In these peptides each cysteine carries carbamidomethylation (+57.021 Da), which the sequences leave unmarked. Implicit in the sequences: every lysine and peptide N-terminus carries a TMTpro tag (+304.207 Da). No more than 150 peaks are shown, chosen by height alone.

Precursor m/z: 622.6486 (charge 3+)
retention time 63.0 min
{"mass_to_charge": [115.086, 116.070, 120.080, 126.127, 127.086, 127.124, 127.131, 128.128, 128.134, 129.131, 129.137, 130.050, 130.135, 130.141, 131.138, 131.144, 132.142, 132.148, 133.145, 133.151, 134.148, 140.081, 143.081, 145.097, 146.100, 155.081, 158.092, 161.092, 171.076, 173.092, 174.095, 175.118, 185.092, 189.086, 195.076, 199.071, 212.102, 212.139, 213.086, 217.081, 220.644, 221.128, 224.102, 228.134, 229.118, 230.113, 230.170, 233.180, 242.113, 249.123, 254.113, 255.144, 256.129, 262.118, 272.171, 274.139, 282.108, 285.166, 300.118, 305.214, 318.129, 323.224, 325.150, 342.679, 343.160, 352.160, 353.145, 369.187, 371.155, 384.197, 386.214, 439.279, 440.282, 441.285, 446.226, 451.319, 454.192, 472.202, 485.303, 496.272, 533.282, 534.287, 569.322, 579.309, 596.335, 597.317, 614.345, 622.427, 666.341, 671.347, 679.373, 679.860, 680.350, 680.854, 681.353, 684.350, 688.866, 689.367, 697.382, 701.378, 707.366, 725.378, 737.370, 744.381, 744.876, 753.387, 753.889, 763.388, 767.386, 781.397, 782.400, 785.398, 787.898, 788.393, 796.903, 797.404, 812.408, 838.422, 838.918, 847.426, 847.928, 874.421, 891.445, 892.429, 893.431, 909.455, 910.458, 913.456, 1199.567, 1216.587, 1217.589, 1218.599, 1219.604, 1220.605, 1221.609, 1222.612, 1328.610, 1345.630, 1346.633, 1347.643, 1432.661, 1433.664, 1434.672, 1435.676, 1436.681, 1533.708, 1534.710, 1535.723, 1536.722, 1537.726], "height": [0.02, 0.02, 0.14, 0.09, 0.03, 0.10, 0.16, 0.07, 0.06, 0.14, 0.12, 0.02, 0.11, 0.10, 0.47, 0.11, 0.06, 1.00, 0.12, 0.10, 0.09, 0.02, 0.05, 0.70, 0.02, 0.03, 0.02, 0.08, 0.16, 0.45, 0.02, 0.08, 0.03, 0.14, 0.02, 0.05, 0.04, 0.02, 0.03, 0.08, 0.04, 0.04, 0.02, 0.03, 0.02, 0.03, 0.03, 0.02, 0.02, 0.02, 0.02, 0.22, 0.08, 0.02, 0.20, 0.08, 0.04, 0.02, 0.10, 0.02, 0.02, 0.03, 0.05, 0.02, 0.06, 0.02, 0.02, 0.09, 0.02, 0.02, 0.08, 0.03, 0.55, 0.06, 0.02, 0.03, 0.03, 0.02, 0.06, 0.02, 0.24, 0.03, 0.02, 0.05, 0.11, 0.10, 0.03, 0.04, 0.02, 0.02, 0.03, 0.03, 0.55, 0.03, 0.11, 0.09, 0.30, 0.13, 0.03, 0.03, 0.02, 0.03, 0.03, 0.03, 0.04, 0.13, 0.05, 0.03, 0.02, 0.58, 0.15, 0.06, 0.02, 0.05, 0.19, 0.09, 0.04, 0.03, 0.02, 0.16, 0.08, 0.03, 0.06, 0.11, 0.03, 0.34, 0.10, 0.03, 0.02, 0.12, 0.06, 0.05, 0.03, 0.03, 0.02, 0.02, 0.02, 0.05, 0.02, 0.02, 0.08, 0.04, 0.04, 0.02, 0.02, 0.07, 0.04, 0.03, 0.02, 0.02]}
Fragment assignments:
- 120.08: immonium F
- 126.13: reporter ion
- 127.12: reporter ion
- 127.13: reporter ion
- 128.13: reporter ion
- 128.13: reporter ion
- 129.13: reporter ion
- 129.14: reporter ion
- 130.14: reporter ion
- 130.14: reporter ion
- 131.14: reporter ion
- 131.14: reporter ion
- 132.14: reporter ion
- 132.15: reporter ion
- 133.15: reporter ion
- 133.15: reporter ion
- 134.15: reporter ion
- 158.09: y1-NH3
- 175.12: y1
- 255.14: y2-NH3
- 272.17: y2
- 300.12: int TSE-H2O
- 305.21: intact tag
- 318.13: int TSE
- 369.19: y3-NH3
- 386.21: y3
- 446.23: y7-H2O^2
- 533.28: y4
- 534.29: y4 iso1
- 680.35: y5
- 681.35: y5 iso1
- 763.39: y6-H2O
- 781.40: y6
- 782.40: y6 iso1
- 891.45: y7-H2O
- 892.43: y7-NH3
- 893.43: y7-NH3 iso1
- 909.46: y7
- 910.46: y7 iso1
Proposed sequence: TATSEYQTFFNPR
Conf.: 0.99
Mass error: -2.2 ppm
Cleavages seen: 7 of 12
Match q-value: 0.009
Precursor neutral mass: 1864.924 Da

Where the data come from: Sample species: Homo sapiens. The proteins underwent trypsin digestion. Instrument: Orbitrap Exploris 480 (fragmentation by HCD).